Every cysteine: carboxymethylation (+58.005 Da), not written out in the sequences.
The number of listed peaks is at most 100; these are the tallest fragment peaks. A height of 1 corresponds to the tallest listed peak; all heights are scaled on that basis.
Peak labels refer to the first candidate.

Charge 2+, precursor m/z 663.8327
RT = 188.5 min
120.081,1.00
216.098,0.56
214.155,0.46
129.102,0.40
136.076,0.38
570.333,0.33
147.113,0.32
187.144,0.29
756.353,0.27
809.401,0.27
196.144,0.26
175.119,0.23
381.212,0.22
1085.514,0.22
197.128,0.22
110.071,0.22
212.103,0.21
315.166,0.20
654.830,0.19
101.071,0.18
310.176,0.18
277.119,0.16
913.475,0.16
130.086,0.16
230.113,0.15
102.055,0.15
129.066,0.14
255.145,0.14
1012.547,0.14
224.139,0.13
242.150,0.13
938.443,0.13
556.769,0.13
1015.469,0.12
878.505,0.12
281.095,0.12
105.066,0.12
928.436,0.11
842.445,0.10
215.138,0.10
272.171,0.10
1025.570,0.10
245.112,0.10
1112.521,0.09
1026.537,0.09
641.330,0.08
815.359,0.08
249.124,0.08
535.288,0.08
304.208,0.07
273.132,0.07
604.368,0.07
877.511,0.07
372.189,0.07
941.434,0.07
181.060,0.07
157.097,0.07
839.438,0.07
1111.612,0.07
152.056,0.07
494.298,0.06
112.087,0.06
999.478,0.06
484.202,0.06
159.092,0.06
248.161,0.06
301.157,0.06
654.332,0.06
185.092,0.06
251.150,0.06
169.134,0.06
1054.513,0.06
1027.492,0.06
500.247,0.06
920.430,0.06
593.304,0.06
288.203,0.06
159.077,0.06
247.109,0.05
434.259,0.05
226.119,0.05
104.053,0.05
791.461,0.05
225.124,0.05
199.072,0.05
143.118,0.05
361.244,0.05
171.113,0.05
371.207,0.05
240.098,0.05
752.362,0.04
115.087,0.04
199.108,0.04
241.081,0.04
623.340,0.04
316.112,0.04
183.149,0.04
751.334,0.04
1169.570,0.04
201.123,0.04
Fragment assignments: 101.07 a1, 102.06 imm. E, 120.08 imm. F, 129.10 y1-H2O, 130.09 y1-NH3, 136.08 imm. Y, 147.11 y1, 214.16 a2, 224.14 b2-H2O, 225.12 b2-NH3, 242.15 b2, 310.18 y2, 316.11 EGE internal, 371.21 b3-H2O, 372.19 b3-NH3, 381.21 y3, 494.30 y4, 500.25 b4-H2O, 623.34 y5, 654.83 p-H2O²⁺, 809.40 y7, 815.36 b7-H2O, 920.43 y8-H2O, 928.44 b8-H2O, 938.44 y8, 999.48 b9-H2O, 1085.51 y9
Interpretation: QIFEGEEIAYK
P(correct): 99%
Modifications: none
Error: +0.4 ppm
Bond coverage: 8 of 10
Taxon: Callithrix jacchus
Neutral mass: 1325.651 Da

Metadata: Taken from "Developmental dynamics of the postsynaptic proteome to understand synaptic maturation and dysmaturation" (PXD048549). Species in the dataset: Callithrix jacchus and Mus musculus. Conditions of this sample: health: normal; time: adult; extract: postsynaptic density fraction. The sample was digested using trypsin. Recorded with HCD fragmentation (instrument: Q Exactive HF-X).